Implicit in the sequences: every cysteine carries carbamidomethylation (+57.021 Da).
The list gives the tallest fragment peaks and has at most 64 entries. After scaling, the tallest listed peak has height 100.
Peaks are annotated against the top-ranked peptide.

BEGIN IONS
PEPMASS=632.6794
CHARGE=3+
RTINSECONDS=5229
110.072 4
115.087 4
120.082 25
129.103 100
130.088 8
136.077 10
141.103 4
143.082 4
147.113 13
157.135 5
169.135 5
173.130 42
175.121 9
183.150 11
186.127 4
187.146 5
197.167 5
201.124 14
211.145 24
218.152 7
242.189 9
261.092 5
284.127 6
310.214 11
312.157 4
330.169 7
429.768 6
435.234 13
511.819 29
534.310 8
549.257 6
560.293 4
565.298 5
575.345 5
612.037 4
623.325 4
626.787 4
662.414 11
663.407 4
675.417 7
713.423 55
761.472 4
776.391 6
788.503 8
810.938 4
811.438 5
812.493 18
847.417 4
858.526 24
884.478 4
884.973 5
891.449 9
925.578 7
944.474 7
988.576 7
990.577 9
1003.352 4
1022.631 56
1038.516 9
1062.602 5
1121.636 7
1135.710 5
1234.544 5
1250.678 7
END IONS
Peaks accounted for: 175.12 y1+ +R | 435.23 y3+ +PY | 534.31 y4+ +V | 662.41 y5+ +K | 761.47 y6+ +V | 858.53 y7+ +P | 429.77 y7++ | 1062.60 y9+ +GF | 1250.68 y11+ +GM | 810.94 y15++ | 884.48 y16++ +F | 891.45 b9+ | 1038.52 b10+ +F | 988.58 y8-NH3+ | 120.08 immonium F | 136.08 immonium Y | 811.44 y15++ isotope | 884.97 y16++ isotope
Putative peptide: KFGEAIGMGFPVKVPYR
Conf.: 99%
Modified residues: none
Chemical formula: C90H138N22O21S
Monoisotopic mass: 1895.0128 Da
Explained intensity: 23%
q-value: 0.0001
Protein: General transcription factor II-I (GTF2I, P78347)
Location: 879-895
Organism: Homo sapiens
Precursor neutral mass: 1895.016 Da

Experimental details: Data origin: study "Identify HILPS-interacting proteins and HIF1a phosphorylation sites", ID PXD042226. The sample derives from Homo sapiens. Sample details: material: RNA pull-down eluate; treatment: bait: biotinylated sense HILPS RNA. Digestion protease: trypsin. Acquisition: HCD on Q Exactive.